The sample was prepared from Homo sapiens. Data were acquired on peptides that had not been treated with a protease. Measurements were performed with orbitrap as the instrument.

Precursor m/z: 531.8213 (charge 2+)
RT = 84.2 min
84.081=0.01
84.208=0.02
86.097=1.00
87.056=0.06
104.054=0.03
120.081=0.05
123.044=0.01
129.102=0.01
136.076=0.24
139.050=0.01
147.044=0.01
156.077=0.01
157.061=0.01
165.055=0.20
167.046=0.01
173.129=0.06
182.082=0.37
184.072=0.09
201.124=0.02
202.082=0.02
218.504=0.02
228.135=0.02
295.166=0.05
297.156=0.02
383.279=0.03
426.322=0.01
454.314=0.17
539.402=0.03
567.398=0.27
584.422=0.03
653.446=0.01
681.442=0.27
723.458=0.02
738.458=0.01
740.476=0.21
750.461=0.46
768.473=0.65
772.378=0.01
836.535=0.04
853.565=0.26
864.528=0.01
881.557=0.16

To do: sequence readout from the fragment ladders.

Precursor m/z = 531.8213, charge = 2+, neutral mass = 1061.628 Da.

b-ion series, N-terminus onward, starting at 1.007 (a proton):
b 383.279: +382.272 = a stretch of undetermined residues
b 454.314: +71.035 = A
b 567.398: +113.084 = L/I
b 681.442: +114.044 = N
b 768.473: +87.031 = S
b 881.557: +113.084 = L/I
The gap from the last b ion to the whole peptide (MH+, less water) is 163.07, which corresponds to Y

Putting the steps together: (382.272 Da)ALNSLY. This is not a full sequence. I and L are not distinguished.

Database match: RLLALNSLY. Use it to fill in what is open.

- RLL: calculated 382.269, observed 382.272
Its calculated mass is 1061.623 Da, and the precursor gives 1061.628.

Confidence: 0.99
Fragment assignments:
182.082	y1
295.166	y2
383.279	b3
454.314	b4
567.398	b5
681.442	b6
768.473	b7
881.557	b8
750.461	b7-H2O
864.528	b8-NH3
426.322	a4
539.402	a5
653.446	a6
740.476	a7
853.565	a8
173.129	internal SL-CO
184.072	internal NS-H2O
201.124	internal SL
202.082	internal NS
228.135	internal LN
86.097	imm. L/I
87.056	imm. N
136.076	imm. Y